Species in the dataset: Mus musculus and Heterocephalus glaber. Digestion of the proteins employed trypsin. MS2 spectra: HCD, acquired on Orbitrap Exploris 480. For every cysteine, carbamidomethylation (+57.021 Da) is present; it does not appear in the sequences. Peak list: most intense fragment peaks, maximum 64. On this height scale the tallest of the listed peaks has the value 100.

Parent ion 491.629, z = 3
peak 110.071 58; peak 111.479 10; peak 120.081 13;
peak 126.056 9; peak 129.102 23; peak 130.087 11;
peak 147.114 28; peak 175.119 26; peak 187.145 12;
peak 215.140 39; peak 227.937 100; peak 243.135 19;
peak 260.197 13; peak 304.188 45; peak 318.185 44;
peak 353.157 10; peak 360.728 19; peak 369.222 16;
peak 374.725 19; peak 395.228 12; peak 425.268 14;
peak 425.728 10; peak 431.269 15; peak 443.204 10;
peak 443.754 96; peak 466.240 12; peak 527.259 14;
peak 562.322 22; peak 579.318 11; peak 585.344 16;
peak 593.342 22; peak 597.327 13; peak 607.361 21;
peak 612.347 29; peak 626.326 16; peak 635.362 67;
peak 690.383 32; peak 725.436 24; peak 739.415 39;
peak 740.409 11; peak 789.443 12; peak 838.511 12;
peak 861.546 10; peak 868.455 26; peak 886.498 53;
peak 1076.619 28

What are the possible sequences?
{"LVREHLLTNHLK": "99%"}

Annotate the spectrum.
| m/z | ion |
|---|---|
| 635.362 | b5 |
| 110.071 | immonium H |
| 318.185 | b5++ |
| 612.347 | y5 |
| 1076.619 | b9 |
| 147.114 | y1 |
| 725.436 | y6 |
| 129.102 | y1-H2O |
| 374.725 | b6++ |
| 431.269 | b7++ |
| 260.197 | y2 |
| 838.511 | y7 |
| 466.240 | internal LTNH |
| 130.087 | y1-NH3 |
| 353.157 | internal TNH |

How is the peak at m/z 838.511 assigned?
Peak at m/z 838.511, assigned y7: the last 7 residues (LLTNHLK), charge 1+.

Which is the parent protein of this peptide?
RNA-binding protein Ro60 (RO60, O08848, Mus musculus), residues 253 to 264; the same sequence is also encoded elsewhere (other genes: 1).